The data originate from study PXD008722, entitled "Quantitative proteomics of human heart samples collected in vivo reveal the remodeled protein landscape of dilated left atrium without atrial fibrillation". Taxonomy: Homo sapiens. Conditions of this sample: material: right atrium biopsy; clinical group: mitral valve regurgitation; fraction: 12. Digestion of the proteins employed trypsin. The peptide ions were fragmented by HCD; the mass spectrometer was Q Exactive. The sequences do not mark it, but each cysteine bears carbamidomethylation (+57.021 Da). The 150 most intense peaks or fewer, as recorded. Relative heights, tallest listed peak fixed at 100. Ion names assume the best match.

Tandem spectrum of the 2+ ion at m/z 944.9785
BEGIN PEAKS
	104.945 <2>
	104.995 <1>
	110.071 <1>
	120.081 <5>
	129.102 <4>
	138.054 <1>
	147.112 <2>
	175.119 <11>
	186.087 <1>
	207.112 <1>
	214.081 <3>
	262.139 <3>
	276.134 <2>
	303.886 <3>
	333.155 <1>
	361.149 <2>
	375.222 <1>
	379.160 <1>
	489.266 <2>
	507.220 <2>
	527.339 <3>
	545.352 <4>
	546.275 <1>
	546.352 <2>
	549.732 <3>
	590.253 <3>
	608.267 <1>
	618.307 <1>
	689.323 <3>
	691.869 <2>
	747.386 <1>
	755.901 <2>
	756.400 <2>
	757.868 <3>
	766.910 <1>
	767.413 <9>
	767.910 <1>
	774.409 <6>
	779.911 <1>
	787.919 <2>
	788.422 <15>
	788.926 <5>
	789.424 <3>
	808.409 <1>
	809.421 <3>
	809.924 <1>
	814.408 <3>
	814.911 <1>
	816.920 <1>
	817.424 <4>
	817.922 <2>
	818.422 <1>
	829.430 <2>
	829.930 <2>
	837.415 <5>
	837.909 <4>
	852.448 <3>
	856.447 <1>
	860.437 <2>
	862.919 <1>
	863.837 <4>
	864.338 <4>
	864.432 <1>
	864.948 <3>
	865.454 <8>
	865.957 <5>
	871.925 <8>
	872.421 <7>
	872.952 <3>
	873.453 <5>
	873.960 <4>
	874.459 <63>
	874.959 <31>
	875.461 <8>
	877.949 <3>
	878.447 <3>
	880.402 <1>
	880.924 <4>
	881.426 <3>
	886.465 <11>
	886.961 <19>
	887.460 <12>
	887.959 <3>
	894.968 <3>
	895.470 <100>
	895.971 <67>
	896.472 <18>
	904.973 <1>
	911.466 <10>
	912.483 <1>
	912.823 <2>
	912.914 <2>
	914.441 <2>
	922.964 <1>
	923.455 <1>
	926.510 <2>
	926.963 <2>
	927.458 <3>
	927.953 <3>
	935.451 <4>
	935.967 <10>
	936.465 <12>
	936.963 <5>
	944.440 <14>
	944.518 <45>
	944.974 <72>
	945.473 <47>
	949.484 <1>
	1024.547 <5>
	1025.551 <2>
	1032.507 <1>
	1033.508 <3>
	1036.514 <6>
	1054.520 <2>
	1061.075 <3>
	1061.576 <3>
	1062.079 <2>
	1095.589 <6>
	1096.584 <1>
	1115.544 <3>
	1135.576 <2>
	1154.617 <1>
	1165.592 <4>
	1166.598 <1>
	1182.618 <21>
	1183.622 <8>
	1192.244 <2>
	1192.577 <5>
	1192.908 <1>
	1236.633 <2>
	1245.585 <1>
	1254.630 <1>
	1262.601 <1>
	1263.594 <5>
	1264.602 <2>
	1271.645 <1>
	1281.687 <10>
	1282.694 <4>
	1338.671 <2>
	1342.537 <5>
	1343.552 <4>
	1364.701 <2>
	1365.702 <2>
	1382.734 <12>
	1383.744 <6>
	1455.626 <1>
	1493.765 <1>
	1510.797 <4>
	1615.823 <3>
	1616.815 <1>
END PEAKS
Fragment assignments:
* 110.071 = imm. H
* 120.081 = imm. F
* 129.102 = y1-H2O+
* 147.112 = y1+
* 214.081 = b3-H2O+
* 262.139 = y2+
* 361.149 = b4-H2O+
* 375.222 = y3+
* 379.160 = b4+
* 489.266 = y4+
* 507.220 = b5+
* 590.253 = b6-H2O+
* 608.267 = b6+
* 618.307 = y5+
* 689.323 = b7-H2O+
* 691.869 = y12++
* 747.386 = y13-NH3++
* 755.901 = y13++
* 756.400 = y6-H2O+
* 757.868 = b14++
* 774.409 = y6+
* 814.408 = b15++
* 814.911 = b15++ iso1
* 829.430 = y14++
* 829.930 = y14++ iso1
* 862.919 = b16-H2O++
* 864.432 = y15-NH3++
* 871.925 = b16++
* 872.421 = b16++ iso1
* 872.952 = y15++
* 873.453 = y15++ iso1
* 873.960 = y15++ iso2
* 911.466 = y7+
* 935.967 = parent-H2O++
* 936.465 = parent-H2O++ iso1
* 936.963 = parent-H2O++ iso2
* 944.974 = parent++
* 945.473 = parent++ iso1
* 1024.547 = y8+
* 1025.551 = y8+ iso1
* 1095.589 = y9+
* 1096.584 = y9+ iso1
* 1115.544 = b11+
* 1165.592 = y10-NH3+
* 1166.598 = y10-NH3+ iso1
* 1182.618 = y10+
* 1183.622 = y10+ iso1
* 1271.645 = b12+
* 1281.687 = y11+
* 1282.694 = y11+ iso1
* 1382.734 = y12+
* 1383.744 = y12+ iso1
* 1493.765 = y13-NH3+
* 1510.797 = y13+
Candidates:
1. GSSFQTVSALHRENLN(deam)K | 0.99
Modified residues: deamidation on N16
Theoretical neutral mass: 1887.9439 Da
Explained intensity: 35%
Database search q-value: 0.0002
Observed mass: 1887.942 Da